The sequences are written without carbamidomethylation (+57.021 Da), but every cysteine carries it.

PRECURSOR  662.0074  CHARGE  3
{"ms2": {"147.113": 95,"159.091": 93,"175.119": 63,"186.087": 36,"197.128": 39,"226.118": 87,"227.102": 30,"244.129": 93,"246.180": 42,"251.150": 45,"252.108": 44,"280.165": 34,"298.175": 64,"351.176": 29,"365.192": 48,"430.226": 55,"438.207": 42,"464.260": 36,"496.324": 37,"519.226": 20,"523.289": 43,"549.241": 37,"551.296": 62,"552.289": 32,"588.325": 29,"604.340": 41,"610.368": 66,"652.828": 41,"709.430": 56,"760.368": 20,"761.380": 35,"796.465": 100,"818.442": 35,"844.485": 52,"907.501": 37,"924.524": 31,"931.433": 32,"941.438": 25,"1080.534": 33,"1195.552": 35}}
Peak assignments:
  147.113 y1 +K
  246.180 y2 +V
  496.324 y4 +HL
  610.368 y5 +N
  709.430 y6 +V
  796.465 y7 +S
  924.524 y8 +Q
  244.129 b2 +KD
  430.226 b4 +SV
  760.368 b7 +WGS
  931.433 b10 +GGG
  907.501 y8-NH3
  226.118 b2-H2O
  227.102 b2-NH3
  186.087 internal-GQ
  251.150 internal-HL
  252.108 internal-NH
  351.176 internal-VNH
  365.192 internal-NHL
  438.207 internal-SVNH
  464.260 internal-VNHL
  159.091 imm W
First choice: KDSVWGSGGGQQSVNHLVK isolated at M+1
Confidence in the match: fairly high
Mods: none; Elemental formula: C85H135N27O28; Cleavages seen: 11 of 18; Organism: Homo sapiens; Measured neutral mass: 1983.000 Da (M+1 peak); Residues whose order the peaks leave open: K1-D2, S3-V4, W5-S7, H16-L17

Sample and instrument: The sample under study is from Homo sapiens. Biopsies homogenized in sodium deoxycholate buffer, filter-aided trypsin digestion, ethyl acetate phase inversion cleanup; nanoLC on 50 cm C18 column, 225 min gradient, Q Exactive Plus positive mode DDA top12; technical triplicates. Sample details: material: colon mucosa biopsy; clinical group: rheumatoid arthritis, gastrointestinal healthy; method: label-free LC-MS/MS, Q Exactive Plus, positive DDA. Digestion of the proteins employed trypsin. The experiment used HCD for fragmentation.